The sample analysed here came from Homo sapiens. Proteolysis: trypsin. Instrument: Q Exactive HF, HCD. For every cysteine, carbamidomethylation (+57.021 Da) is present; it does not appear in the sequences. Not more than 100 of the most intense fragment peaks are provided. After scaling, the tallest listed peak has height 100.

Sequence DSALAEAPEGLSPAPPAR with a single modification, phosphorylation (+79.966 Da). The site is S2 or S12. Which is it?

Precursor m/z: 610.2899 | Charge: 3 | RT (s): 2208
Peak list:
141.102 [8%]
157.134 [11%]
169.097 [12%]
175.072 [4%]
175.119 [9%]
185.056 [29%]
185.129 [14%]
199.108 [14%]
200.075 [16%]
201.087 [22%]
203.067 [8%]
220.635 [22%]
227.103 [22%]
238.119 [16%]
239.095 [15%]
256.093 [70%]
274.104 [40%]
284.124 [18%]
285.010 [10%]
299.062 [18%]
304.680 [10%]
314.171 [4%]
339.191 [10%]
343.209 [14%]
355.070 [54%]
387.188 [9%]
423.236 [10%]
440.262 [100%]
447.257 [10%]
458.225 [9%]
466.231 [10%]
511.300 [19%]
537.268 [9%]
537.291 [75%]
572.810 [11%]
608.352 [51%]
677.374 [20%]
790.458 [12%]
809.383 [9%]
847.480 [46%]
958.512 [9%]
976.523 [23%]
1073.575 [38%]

S12 carries the modification: DSALAEAPEGLS[Phospho]PAPPAR. Evidence: b3 at 274.104, b4 at 387.188 and b5 at 458.225. Fits S12. Does not fit S2.

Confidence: confident
Matched peaks: 175.119 (y1), 343.209 (y3), 440.262 (y4), 220.635 (y4(2+)), 511.300 (y5), 608.352 (y6), 304.680 (y6(2+)), 203.067 (b2), 274.104 (b3), 387.188 (b4), 458.225 (b5), 423.236 (y4-NH3), 677.374 (y7-H3PO4), 339.191 (y7-H3PO4(2+)), 790.458 (y8-H3PO4), 847.480 (y9-H3PO4), 976.523 (y10-H3PO4), 1073.575 (y11-H3PO4), 537.291 (y11-H3PO4(2+)), 572.810 (y12-H3PO4(2+)), 185.056 (b2-H2O), 256.093 (b3-H2O), 175.072 (a2), 141.102 (AP-CO internal), 157.134 (AL-CO internal), 169.097 (AP internal), 185.129 (AL internal), 199.108 (PE-CO internal), 201.087 (AE internal), 227.103 (PE internal), 284.124 (PEG internal), 314.171 (LAE internal)